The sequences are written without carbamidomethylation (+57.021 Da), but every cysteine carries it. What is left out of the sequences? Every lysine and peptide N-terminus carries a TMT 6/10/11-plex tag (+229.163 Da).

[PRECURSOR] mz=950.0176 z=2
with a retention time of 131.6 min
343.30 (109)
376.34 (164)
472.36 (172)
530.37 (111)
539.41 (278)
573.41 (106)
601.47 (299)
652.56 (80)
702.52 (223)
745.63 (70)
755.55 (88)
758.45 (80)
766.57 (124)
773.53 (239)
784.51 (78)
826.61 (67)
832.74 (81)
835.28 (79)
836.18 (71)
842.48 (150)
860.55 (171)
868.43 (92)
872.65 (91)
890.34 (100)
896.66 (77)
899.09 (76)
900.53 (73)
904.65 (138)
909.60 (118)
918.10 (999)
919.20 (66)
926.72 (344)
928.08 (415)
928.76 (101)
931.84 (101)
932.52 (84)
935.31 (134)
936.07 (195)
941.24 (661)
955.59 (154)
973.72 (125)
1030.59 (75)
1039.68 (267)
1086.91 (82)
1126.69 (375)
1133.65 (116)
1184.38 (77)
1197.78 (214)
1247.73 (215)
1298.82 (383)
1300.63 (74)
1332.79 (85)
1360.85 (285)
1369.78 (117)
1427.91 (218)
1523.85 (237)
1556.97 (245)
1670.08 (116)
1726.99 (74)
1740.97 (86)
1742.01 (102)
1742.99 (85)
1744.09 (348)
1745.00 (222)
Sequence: IEETASLCNIYK (secure, 99%)
Mods: only the fixed ones | Elemental formula: C78[13C]8H141N17[15N]2O26S | Error: -1.0 ppm | Bond coverage: 11 of 11 | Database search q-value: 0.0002 | Protein match: UL16 binding protein 1 (Ulbp1, Q8HWA3) | Location: 28-39 | Protein's organism: Mus musculus | Order taken from the database: none
Peak labels: 343.30: b1; 376.34: y1; 472.36: b2; 539.41: y2; 573.41: a3; 601.47: b3; 652.56: y3; 702.52: b4; 745.63: a5; 755.55: b5-H2O; 766.57: y4; 773.53: b5; 842.48: b6-H2O; 860.55: b6; 909.60: y5-NH3; 926.72: y5; 941.24: precursor-H2O++; 955.59: b7-H2O; 973.72: b7; 1039.68: y6; 1126.69: y7; 1133.65: b8; 1197.78: y8; 1247.73: b9; 1298.82: y9; 1332.79: a10; 1360.85: b10; 1427.91: y10; 1523.85: b11; 1556.97: y11

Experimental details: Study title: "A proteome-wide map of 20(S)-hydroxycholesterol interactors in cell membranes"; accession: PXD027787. Source species: Mus musculus. Conditions of this sample: strain: NIH3T3; material: cell lysate; extract: biotinylated 20(S)-hydroxycholesterol probe pulldown; method: TMT10plex labelling, real-time search. The protease here was trypsin. The technique used to fragment the peptides was CID. The fragment scans are low resolution (about ±0.5 m/z).